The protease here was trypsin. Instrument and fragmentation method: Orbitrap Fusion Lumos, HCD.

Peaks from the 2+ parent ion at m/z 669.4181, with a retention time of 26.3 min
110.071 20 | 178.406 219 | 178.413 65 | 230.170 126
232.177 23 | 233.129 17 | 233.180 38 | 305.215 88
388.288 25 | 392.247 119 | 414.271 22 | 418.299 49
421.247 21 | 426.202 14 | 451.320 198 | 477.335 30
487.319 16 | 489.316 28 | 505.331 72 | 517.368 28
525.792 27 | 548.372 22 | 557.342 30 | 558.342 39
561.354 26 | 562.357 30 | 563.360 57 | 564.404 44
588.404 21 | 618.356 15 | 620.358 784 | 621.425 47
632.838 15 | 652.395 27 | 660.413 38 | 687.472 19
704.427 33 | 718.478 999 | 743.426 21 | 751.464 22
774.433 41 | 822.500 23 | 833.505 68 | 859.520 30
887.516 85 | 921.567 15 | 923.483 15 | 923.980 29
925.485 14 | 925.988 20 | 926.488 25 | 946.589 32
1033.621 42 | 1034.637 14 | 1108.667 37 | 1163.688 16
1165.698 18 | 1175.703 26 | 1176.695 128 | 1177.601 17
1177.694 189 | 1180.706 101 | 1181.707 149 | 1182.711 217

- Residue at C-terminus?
  K, that is, lysine.

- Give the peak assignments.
  451.320 = y1, 564.404 = y2, 621.425 = y3, 718.478 = y4, 833.505 = y5, 946.589 = y6, 392.247 = b1, 505.331 = b2, 620.358 = b3, 774.433 = b5, 887.516 = b6, 487.319 = b2-H2O, 477.335 = a2, 859.520 = a6, 660.413 = precursor-H2O++, 305.215 = cleaved tag

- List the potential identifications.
  [+304.2071]-SIDPGLK[+304.2071]
Confidence in the match: 0.90
Next best: [+304.2071]-SLDPGLK[+304.2071] (confidence 0.05)